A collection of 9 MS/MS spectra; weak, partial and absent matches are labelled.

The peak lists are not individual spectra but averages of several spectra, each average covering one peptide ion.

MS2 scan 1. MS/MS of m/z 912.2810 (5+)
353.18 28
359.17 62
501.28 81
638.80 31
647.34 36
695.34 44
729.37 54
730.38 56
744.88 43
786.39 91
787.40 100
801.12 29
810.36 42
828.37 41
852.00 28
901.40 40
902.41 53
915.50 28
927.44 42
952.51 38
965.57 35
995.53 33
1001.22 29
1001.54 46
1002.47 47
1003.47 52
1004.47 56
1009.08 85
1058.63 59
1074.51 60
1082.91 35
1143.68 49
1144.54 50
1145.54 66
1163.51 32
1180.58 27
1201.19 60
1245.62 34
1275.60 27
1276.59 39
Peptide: EQLEDNVVLGTLMLEQ[Deamidated]DEVDGLVSGAVHTTANTIRPPLQLIK (very likely, 90%)
Share of listed intensity explained: 34%
Taxon: Escherichia coli
Residues whose order the peaks leave open: E1-V7, L9-L12, M13-L14, E15-Q16, D17-V19, G21-L22, G25-V27, H28-K42
Explained peaks: 353.18 [b3-H2O], 801.12 [y23 3+], 810.36 [b7-H2O], 828.37 [b7], 852.00 [y15 2+], 915.50 [y26 3+], 927.44 [b8], 965.57 [y18 2+], 1001.54 [y28 3+], 1009.08 [y19 2+], 1058.63 [y20 2+], 1082.91 [y30 3+], 1143.68 [y22 2+], 1180.58 [b11-H2O], 1201.19 [y23 2+]

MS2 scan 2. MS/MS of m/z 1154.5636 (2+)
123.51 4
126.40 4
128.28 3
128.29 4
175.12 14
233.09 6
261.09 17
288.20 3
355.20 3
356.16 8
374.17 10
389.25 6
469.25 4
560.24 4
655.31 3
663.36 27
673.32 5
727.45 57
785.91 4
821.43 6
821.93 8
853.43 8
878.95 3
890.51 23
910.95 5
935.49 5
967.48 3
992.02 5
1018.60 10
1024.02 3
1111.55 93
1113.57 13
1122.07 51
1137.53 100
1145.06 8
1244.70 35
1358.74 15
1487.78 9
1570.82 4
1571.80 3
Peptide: EMLLDAM[Oxidation]EN[Deamidated]PEKYPQLTIR (near certain, 99%)
Share of listed intensity explained: 35%
Taxon: Escherichia coli
Residues whose order the peaks leave open: E1-M2, L4-A6, M7-N9, P10-E11, P14-L16
Explained peaks: 175.12 [y1], 233.09 [a2], 261.09 [b2], 288.20 [y2], 355.20 [internal PEK], 356.16 [b3-H2O], 374.17 [b3], 389.25 [y3], 469.25 [b4-H2O], 655.31 [b6-H2O], 673.32 [b6], 727.45 [y6], 890.51 [y7], 1018.60 [y8], 1244.70 [y10], 1571.80 [y13-CH4SO]

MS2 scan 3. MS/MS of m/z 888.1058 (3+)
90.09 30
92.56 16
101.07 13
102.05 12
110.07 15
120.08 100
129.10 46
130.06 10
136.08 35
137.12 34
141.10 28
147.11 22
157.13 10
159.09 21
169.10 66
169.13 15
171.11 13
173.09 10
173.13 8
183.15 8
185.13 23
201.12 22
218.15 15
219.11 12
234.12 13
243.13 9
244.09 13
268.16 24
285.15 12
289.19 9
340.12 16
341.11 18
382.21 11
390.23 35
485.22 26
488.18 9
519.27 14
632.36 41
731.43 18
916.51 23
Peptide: ENNFALPAVN[Deamidated]CVGTDSINAVLETAAK (toss-up, 40%) or ENN[Deamidated]FALPAVNCVGTDSINAVLETAAK (long shot, 35%) or EN[Deamidated]NFALPAVNCVGTDSINAVLETAAK (long shot, 10%)
The peaks do not settle the modification site.
Taxon: Escherichia coli
Explained peaks (first sequence): 102.05 [a1], 120.08 [immonium F], 129.10 [y1-H2O], 141.10 [internal PA-CO], 147.11 [y1], 157.13 [internal AL-CO], 169.10 [internal PA], 171.11 [internal AV], 173.09 [internal TA], 185.13 [internal AL], 201.12 [y2-NH3], 218.15 [y2], 219.11 [internal FA], 243.13 [internal LE], 244.09 [b2], 268.16 [internal PAV], 285.15 [internal NAV], 289.19 [y3], 340.12 [b3-H2O], 341.11 [b3-NH3], 390.23 [y4], 488.18 [b4-NH3], 519.27 [y5], 632.36 [y6], 731.43 [y7], 916.51 [y9]

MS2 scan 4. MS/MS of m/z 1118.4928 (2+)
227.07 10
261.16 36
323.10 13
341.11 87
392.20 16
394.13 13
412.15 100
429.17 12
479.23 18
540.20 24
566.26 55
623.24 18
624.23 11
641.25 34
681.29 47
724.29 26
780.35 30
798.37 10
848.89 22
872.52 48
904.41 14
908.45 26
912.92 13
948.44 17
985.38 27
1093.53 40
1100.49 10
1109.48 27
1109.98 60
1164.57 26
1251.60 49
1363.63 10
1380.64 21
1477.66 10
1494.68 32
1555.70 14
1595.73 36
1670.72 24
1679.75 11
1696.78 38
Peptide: E[Glu->pyro-Glu]N[Deamidated]NAQTTNESAGQKVDSSMNK (likely, 80%) or E[Glu->pyro-Glu]NN[Deamidated]AQTTNESAGQKVDSSMNK (long shot, 15%)
The peaks do not settle the modification site.
Taxon: Escherichia coli
Explained peaks (first sequence): 227.07 [b2], 261.16 [y2], 323.10 [b3-H2O], 341.11 [b3], 392.20 [y3], 394.13 [b4-H2O], 412.15 [b4], 429.17 [internal N[Deamidated]NAQ], 479.23 [y4], 540.20 [b5], 566.26 [y5], 623.24 [b6-H2O], 624.23 [b6-NH3], 641.25 [b6], 681.29 [y6], 724.29 [b7-H2O], 780.35 [y7], 798.37 [y15 2+], 848.89 [y16 2+], 904.41 [y17-NH3 2+], 908.45 [y8], 912.92 [y17 2+], 948.44 [y18 2+], 985.38 [b9], 1093.53 [y10], 1109.48 [parent-H2O 2+], 1109.98 [parent-NH3 2+], 1164.57 [y11], 1251.60 [y12], 1380.64 [y13], 1477.66 [y14-NH3], 1494.68 [y14], 1555.70 [b15], 1595.73 [y15], 1670.72 [b16], 1679.75 [y16-NH3], 1696.78 [y16]

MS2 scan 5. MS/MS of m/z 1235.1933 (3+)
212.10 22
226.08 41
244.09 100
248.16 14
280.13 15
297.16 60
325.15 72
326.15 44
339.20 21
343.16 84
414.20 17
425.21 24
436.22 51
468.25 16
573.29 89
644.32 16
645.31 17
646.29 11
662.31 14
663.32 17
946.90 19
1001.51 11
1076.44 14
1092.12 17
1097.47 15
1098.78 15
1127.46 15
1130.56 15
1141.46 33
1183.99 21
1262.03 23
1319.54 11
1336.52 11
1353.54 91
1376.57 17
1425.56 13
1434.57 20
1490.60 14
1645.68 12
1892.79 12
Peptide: ENVAPNNVDNNGVNTGSDGTMLHPDGSSMNNDGMTK (very likely, 90%)
Share of listed intensity explained: 63%
Residues whose order the peaks leave open: E1-N2, P5-N11, G12-V13, N14-T15, G16-D18, G19-L22, P24-D25, G26-D32, G33-M34, T35-K36
Explained peaks: 212.10 [internal PN], 226.08 [b2-H2O], 244.09 [b2], 248.16 [y2], 325.15 [b3-H2O], 326.15 [internal PNN], 343.16 [b3], 414.20 [b4], 425.21 [internal PNNV], 436.22 [y4], 946.90 [y18 2+], 1076.44 [y21 2+], 1141.46 [y11], 1183.99 [y23 2+], 1262.03 [y25 2+], 1336.52 [y13-NH3], 1353.54 [y13], 1490.60 [y14], 1645.68 [y32 2+], 1892.79 [y18]

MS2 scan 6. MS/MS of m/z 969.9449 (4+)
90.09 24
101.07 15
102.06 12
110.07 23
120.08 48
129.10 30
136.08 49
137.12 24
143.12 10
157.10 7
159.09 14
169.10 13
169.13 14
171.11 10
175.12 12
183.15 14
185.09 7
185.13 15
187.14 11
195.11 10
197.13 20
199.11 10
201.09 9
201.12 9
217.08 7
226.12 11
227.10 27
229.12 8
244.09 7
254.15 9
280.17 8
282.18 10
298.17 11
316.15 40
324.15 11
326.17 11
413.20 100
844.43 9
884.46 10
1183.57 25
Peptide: ELTIQPGCSSGQACEN[Deamidated]ALPVTYSN[Deamidated]VEPSDFVQTFSR (toss-up, 60%)
Explained peaks: 101.07 [immonium Q], 102.06 [a1], 120.08 [immonium F], 136.08 [immonium Y], 175.12 [y1], 280.17 [internal PVT-H2O], 282.18 [internal ALP], 298.17 [internal PVT], 326.17 [b3-H2O], 413.20 [internal VEPS], 884.46 [y7], 1183.57 [y10]

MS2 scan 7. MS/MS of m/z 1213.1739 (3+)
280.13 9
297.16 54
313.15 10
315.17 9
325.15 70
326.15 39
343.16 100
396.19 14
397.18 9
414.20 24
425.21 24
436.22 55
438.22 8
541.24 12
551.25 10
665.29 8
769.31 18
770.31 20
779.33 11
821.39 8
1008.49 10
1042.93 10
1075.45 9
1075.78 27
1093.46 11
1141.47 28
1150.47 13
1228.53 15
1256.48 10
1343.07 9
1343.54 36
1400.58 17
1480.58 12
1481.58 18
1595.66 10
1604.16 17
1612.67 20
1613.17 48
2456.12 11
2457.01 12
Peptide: ENVAPNNVDNN[Deamidated]GVN[Deamidated]TGSGGTMLHSDGSSMNNDGMTK (likely, 70%) or ENVAPNNVDN[Deamidated]NGVN[Deamidated]TGSGGTMLHSDGSSMNNDGMTK (long shot, 10%)
The peaks do not settle the modification site.
Explained peaks (first sequence): 315.17 [a3], 325.15 [b3-H2O], 326.15 [internal PNN], 343.16 [b3], 396.19 [b4-H2O], 397.18 [b4-NH3], 414.20 [b4], 425.21 [internal PNNV], 436.22 [y4], 551.25 [y5], 665.29 [y6], 779.33 [y7], 821.39 [b8-NH3], 1141.47 [y11], 1150.47 [y23 2+], 1228.53 [y25 2+], 1256.48 [y12], 1343.07 [y27 2+], 1343.54 [y13], 1400.58 [y28 2+], 1480.58 [y14], 1481.58 [y14 isotope], 1604.16 [y32-NH3 2+], 1612.67 [y32 2+], 1613.17 [y32 2+ isotope]

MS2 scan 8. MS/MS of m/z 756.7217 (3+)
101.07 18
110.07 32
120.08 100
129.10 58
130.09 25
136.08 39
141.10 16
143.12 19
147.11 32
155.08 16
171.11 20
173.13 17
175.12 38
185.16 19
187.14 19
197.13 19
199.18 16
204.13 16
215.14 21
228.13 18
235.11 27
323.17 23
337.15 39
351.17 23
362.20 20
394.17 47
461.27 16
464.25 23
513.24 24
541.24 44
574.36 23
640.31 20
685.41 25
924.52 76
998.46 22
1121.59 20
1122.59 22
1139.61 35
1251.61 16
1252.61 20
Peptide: E[Glu->pyro-Glu]PQGFVADATIN[Deamidated]TPNGVLVASGK (toss-up, 55%) or E[Glu->pyro-Glu]PQGFVADATINTPN[Deamidated]GVLVASGK (long shot, 30%)
The peaks do not settle the modification site.
Taxon: Escherichia coli
Explained peaks (first sequence): 101.07 [immonium Q], 120.08 [immonium F], 129.10 [y1-H2O], 130.09 [y1-NH3], 143.12 [internal VA-CO], 147.11 [y1], 171.11 [internal VA], 187.14 [internal TI-CO], 197.13 [internal TI-H2O], 204.13 [y2], 215.14 [internal TI], 337.15 [b3], 362.20 [y4], 394.17 [b4], 461.27 [y5], 513.24 [a5], 541.24 [b5], 574.36 [y6], 640.31 [b6], 924.52 [y10-NH3], 998.46 [b10], 1139.61 [y12-H2O]

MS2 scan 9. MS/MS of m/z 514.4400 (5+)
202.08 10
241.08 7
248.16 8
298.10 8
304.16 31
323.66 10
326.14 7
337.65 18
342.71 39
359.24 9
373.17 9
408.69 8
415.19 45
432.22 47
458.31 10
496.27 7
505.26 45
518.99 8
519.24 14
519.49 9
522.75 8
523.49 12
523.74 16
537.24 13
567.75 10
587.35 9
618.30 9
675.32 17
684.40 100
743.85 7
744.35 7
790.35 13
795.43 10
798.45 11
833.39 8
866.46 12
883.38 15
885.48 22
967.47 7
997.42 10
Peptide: EELEREN[Deamidated]NHLKEQQN[Deamidated]GWQER (likely, 65%) or EELERENN[Deamidated]HLKEQQN[Deamidated]GWQER (long shot, 25%)
The peaks do not settle the modification site.
Taxon: Escherichia coli
Explained peaks (first sequence): 241.08 [b2-H2O], 304.16 [y2], 415.19 [y3-NH3], 432.22 [y3], 567.75 [b9-H2O 2+], 618.30 [y4], 675.32 [y5], 790.35 [y6], 883.38 [b7-H2O], 997.42 [b8-H2O]

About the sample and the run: The sample comes from Escherichia coli. Method used for fragmentation: HCD.